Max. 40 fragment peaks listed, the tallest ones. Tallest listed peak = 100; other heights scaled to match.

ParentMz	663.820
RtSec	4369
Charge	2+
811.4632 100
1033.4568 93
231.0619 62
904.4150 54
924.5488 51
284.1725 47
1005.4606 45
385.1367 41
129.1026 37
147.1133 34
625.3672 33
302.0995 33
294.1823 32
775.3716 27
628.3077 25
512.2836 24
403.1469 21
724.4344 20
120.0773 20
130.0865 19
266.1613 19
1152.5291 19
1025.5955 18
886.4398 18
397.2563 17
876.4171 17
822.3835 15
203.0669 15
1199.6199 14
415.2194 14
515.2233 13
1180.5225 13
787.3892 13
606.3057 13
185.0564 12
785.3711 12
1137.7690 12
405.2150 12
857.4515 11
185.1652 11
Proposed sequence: DRNELFEEFK
Match confidence: secure, 99%
Modified residues: none
Chemical formula: C59H87N15O20
Intensity explained: 41%
Cleavages seen: 7 of 9
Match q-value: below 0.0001
Neutral mass: 1325.625 Da
Peaks accounted for: 129.1026 (y1-H2O+); 130.0865 (y1-NH3+); 147.1133 (y1+); 294.1823 (y2+); 405.2150 (y3-H2O+); 515.2233 (b4+); 606.3057 (y9++); 628.3077 (b5+); 775.3716 (b6+); 876.4171 (a7+); 904.4150 (b7+); 1005.4606 (a8+); 1033.4568 (b8+); 1152.5291 (a9+); 1180.5225 (b9+)
Likely also present: DDATLSVLDIHK (2+), giving 231.0619 (b2+); 284.1725 (y2+); 302.0995 (b3+); 397.2563 (y3+); 403.1469 (b4+); 512.2836 (y4+); 625.3672 (y5+); 724.4344 (y6+); 811.4632 (y7+); 924.5488 (y8+); 1025.5955 (y9+)

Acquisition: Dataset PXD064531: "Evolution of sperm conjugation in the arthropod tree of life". The sample: organism: Cuerna striata; material: spermatostyles (pooled from several males); extract: SDS-PAGE gel slice, in-gel tryptic digest; fraction: gel slice 2. The peptides result from digestion with trypsin. The data come from Orbitrap Fusion Lumos.